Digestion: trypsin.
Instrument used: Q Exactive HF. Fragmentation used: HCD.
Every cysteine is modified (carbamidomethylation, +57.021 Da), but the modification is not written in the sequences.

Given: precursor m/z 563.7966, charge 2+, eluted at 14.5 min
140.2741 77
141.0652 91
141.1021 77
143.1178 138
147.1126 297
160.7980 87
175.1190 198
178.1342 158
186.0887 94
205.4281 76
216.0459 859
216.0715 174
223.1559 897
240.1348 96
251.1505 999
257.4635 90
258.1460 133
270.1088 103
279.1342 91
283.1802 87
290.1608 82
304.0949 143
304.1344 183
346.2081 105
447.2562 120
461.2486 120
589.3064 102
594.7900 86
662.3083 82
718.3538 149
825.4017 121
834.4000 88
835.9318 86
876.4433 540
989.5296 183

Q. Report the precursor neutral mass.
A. By the relation M = (m/z − 1.00728) × 2, M is 1125.579 Da.

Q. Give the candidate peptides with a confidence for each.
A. HLSAGDVTAQK
Reliability: almost certain

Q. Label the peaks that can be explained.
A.
mz,ion
147.1126,y1
223.1559,a2
251.1505,b2
258.1460,y2-NH3
346.2081,y3
447.2562,y4
876.4433,y9
989.5296,y10

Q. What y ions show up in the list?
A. y1, y3, y4, y9 and y10.

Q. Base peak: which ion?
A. The peak at m/z 251.1505 belongs to b2, i.e. the first 2 residues (HL), charge 1+.